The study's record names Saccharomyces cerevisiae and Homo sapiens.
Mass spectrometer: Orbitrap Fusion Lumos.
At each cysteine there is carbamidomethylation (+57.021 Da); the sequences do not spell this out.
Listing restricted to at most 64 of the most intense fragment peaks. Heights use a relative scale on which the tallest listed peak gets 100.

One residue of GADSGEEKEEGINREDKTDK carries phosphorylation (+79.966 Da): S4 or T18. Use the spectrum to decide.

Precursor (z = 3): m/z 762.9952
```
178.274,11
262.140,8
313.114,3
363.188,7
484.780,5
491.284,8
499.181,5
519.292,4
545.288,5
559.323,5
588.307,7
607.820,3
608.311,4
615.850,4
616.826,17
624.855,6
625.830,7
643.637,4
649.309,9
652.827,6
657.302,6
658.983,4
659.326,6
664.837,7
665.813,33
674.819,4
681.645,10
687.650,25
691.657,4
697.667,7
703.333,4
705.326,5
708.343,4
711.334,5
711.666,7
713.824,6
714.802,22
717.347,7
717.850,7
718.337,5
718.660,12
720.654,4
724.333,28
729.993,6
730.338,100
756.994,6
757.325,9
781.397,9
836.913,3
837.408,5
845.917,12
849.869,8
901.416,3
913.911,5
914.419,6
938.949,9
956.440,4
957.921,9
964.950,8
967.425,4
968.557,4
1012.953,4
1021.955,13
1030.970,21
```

The modification lies on S4, hence GADS[+79.9663]GEEKEEGINREDKTDK. S4 accounts for y13++ at 781.397, y14++ at 845.917 and y16++ at 938.949, which T18 cannot do.

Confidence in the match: 99%
Interpreted peaks: 262.140 y2+ | 363.188 y3+ | 491.284 y4+ | 588.307 y10++ | 652.827 y11++ | 717.347 y12++ | 781.397 y13++ | 845.917 y14++ | 938.949 y16++ | 708.343 y12-H2O++ | 836.913 y14-H2O++ | 837.408 y14-NH3++ | 1030.970 y18-H3PO4++ | 313.114 b4-H3PO4+ | 499.181 b6-H3PO4+ | 849.869 b16-H3PO4++ | 913.911 b17-H3PO4++ | 1021.955 b19-H3PO4++ | 730.338 parent-H3PO4+++ | 756.994 parent-H2O+++ | 757.325 parent-NH3+++ | 717.850 y12++ 13C | 914.419 b17-H3PO4++ 13C